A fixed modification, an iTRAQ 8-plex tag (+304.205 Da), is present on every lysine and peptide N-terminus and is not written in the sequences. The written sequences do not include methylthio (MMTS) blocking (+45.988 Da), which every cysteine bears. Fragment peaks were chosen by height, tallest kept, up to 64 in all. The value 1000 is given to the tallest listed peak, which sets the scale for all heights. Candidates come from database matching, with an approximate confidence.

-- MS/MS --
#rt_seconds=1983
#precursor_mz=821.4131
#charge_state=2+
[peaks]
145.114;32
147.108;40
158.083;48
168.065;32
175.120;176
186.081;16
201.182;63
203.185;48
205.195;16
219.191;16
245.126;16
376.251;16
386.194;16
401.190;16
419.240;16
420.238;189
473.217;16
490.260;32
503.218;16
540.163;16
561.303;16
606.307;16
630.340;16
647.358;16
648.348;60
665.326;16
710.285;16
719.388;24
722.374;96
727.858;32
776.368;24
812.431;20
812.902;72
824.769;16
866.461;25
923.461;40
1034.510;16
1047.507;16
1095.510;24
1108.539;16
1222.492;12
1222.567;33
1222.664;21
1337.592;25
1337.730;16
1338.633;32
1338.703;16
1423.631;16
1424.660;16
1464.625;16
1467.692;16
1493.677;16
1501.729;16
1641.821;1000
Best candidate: DNNQFASASLDR
Posterior probability: 0.99
Other contenders: n/a
Chemical formula: C61[13C]7H108N21[15N]O25; Calculated mass: 1640.8061 Da; Precursor error: +3.4 ppm; Taxon: Homo sapiens; Measured neutral mass: 1640.812 Da; Residues whose order the peaks leave open: N3-F5, A6-S7, S9-D11
Matched peaks: 175.120 is y1, 490.260 is y4, 561.303 is y5, 1108.539 is y10, 1222.567 is y11, 420.238 is b1, 923.461 is b5, 1467.692 is b11, 812.902 is precursor-NH3++

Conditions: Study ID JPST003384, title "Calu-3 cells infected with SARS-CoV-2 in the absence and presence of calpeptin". Sample from Homo sapiens. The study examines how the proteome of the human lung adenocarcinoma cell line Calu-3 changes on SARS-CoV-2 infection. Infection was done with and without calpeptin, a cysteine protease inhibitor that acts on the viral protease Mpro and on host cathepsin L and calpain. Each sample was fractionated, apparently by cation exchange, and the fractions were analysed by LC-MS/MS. Sample conditions: strain: Calu-3; material: cells. Digestion protease: trypsin. Acquired on TripleTOF 5600.